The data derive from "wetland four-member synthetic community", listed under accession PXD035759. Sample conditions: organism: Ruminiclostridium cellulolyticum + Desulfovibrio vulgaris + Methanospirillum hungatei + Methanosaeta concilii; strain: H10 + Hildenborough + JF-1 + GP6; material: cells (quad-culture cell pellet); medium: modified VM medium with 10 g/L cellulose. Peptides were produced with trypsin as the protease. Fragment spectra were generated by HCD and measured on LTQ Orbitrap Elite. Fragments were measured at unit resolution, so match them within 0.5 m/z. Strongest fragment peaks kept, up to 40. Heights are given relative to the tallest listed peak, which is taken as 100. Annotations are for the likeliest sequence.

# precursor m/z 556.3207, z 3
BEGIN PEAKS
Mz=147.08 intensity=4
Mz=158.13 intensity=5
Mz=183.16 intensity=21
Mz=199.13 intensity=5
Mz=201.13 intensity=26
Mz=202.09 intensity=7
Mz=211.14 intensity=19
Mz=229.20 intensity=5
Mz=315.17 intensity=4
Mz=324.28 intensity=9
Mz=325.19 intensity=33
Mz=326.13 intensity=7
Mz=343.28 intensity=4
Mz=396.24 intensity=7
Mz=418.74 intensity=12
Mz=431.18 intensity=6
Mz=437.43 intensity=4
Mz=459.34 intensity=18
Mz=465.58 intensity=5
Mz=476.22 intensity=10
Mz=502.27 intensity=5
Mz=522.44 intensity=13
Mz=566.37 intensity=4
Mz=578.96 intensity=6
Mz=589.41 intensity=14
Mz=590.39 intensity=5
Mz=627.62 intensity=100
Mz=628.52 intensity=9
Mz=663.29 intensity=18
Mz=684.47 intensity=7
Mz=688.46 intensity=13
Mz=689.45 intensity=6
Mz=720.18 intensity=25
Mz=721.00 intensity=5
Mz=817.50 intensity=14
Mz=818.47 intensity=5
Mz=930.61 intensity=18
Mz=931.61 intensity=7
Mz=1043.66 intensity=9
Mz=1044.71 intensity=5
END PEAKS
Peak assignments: y1 147.08; a2 201.13; b2-H2O 211.14; b2 229.20; a3 315.17; b3-H2O 325.19; b3 343.28; b4-H2O 396.24; y12+++ 418.74; y4 431.18; y5 502.27; y10++ 522.44; y11++ 578.96; y6 589.41; y6 13C 590.39; y12++ 627.62; y13++ 663.29; y7 688.46; y7 13C 689.45; y14++ 720.18; y8 817.50; y8 13C 818.47; y9 930.61; y9 13C 931.61; y10 1043.66; y10 13C 1044.71
Best candidate: EVNAPLILQ[Deamidated]VSAGARK 0.98
PTMs: deamidation on Q9 | Molecular formula: C73H127N21O23 | Monoisotopic mass: 1665.9414 Da | Matched intensity: 77% | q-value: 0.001 | Protein: Fructose-bisphosphate aldolase (Ccel_2222, B8I4R0) | Position in protein: 40-55 | Protein's organism: Ruminiclostridium cellulolyticum | Neutral mass: 1665.940 Da